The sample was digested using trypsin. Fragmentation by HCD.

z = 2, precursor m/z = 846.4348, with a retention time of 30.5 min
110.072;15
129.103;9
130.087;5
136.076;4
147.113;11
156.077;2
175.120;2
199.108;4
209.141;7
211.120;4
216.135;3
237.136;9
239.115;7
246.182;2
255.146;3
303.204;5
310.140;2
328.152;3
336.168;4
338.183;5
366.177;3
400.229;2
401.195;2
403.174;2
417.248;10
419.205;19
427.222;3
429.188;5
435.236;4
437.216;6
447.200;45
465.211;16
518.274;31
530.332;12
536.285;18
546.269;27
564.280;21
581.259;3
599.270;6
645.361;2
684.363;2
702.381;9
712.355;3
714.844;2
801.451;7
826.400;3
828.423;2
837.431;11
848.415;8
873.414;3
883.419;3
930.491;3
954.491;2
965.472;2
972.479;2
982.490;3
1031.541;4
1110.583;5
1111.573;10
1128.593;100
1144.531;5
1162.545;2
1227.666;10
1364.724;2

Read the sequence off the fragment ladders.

Since the precursor at m/z 846.4348 has charge 2+, its neutral mass is 1690.855 Da.

y series from the C-terminal end, starting value H2O + H+ (19.018):
y1 147.113: +128.095 = K
y2 246.182: +99.069 = V
y3 303.204: +57.022 = G
y4 417.248: +114.044 = N
y5 530.332: +113.084 = L/I
y6 645.361: +115.029 = D
y7 702.381: +57.020 = G
y8 801.451: +99.070 = V
y9 930.491: +129.040 = E
y10 1031.541: +101.050 = T
y11 1128.593: +97.052 = P
y12 1227.666: +99.073 = V
y13 1364.724: +137.058 = H
Beyond the last y ion, up to the whole peptide (MH+): 327.14 = unidentified residues

Starting from a proton (1.007), the b series reads from the N-terminus:
b(n) 328.152: +327.145 = unidentified residues
b(n) 465.211: +137.059 = H
b(n) 564.280: +99.069 = V
b(n) 1162.545: +598.265 = unidentified residues

Combined: [327.145]HVPTEVGDLNGVK. These steps give only the mass of each gap. Any L could be I.

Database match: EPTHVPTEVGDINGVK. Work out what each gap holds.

EPT weighs 327.143, for the gap of 327.145.
Its calculated mass is 1690.853 Da, and the precursor gives 1690.855.

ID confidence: high
Interpreted peaks:
* 1128.593 = y11
* 447.200 = b4-H2O
* 546.269 = b5-H2O
* 564.280 = b5
* 536.285 = a5
* 465.211 = b4
* 110.072 = imm H
* 530.332 = y5
* 837.431 = prec-H2O++
* 147.113 = y1
* 1227.666 = y12
* 417.248 = y4
* 1111.573 = y11-NH3
* 129.103 = y1-H2O
* 237.136 = int. HV
* 702.381 = y7
* 209.141 = int. HV-CO
* 239.115 = int. TH
* 801.451 = y8
* 599.270 = int. PTEVGD
* 437.216 = a4
* 338.183 = int. THV
* 1110.583 = y11-H2O
* 1144.531 = b11-H2O
* 130.087 = y1-NH3
* 303.204 = y3
* 199.108 = a2
* 435.236 = int. PTHV
* 336.168 = int. PTH
* 1031.541 = y10
* 211.120 = int. TH-CO
* 427.222 = int. VPTE
* 930.491 = y9
* 873.414 = b8-H2O
* 328.152 = b3
* 645.361 = y6
* 714.844 = b14-H2O++
* 1162.545 = b11
* 246.182 = y2
* 310.140 = b3-H2O
* 1364.724 = y13
* 972.479 = b9-H2O